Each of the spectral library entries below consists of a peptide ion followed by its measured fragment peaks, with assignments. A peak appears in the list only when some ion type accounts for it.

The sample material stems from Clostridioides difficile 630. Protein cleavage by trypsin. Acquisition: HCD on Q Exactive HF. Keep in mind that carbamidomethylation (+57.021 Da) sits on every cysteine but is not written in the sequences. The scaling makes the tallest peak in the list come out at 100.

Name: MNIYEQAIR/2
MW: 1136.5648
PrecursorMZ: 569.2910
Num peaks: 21
101.071 51 Q immonium
104.053 48 M immonium
136.076 22 Y immonium
158.092 15 y1-NH3
175.119 18 y1
200.139 14 internal-NI-CO
218.097 4 a2
228.134 3 internal-NI
229.065 18 b2-NH3
246.091 86 b2
288.202 4 y2
359.174 9 b3
359.241 4 y3
487.299 28 y4
598.331 4 y5-H2O
616.340 52 y5
761.388 3 y6-H2O
779.405 100 y6
892.489 48 y7
989.513 3 y8-NH3
1006.533 24 y8
Match confidence: 0.99